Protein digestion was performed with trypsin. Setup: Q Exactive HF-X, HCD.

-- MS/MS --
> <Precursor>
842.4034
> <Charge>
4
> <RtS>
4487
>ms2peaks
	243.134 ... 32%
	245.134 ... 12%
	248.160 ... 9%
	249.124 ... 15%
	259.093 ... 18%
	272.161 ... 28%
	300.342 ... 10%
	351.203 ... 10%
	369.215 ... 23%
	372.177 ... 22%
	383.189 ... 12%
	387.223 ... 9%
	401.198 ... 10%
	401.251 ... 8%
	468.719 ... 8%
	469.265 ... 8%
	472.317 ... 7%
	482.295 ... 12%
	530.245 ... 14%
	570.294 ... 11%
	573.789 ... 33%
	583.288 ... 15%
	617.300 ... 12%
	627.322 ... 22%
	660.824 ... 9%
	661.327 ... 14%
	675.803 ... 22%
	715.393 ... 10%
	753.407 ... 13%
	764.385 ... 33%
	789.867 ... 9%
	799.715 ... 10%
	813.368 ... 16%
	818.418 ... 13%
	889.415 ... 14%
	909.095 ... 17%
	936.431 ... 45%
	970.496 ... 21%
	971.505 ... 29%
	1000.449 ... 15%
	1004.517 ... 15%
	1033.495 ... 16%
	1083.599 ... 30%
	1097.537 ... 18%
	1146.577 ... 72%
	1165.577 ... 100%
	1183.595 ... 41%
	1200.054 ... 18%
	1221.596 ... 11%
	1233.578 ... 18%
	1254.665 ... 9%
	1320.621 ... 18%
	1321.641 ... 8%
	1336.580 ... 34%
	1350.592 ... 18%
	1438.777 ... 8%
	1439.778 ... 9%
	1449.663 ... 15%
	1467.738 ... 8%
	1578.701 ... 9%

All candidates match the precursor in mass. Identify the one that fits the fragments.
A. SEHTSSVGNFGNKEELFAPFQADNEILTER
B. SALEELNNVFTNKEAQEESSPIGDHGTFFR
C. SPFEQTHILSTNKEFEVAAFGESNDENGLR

B, namely SALEELNNVFTNKEAQEESSPIGDHGTFFR. Match counts for b and y ions: 0 for A, 21 for B and 0 for C.

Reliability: high
Ion assignments: 272.161 is b3; 372.177 is internal LEE; 383.189 is b4-H2O; 401.198 is b4; 468.719 is y8²⁺; 469.265 is y3; 530.245 is b5; 570.294 is y4; 573.789 is y10²⁺; 617.300 is y11²⁺; 627.322 is y5; 660.824 is y12²⁺; 661.327 is y12²⁺ isotope; 764.385 is y6; 789.867 is y14²⁺; 799.715 is y21³⁺; 889.415 is y16²⁺; 936.431 is y8; 970.496 is b9; 1146.577 is y10; 1233.578 is y11; 1320.621 is y12; 1449.663 is y13; 1578.701 is y14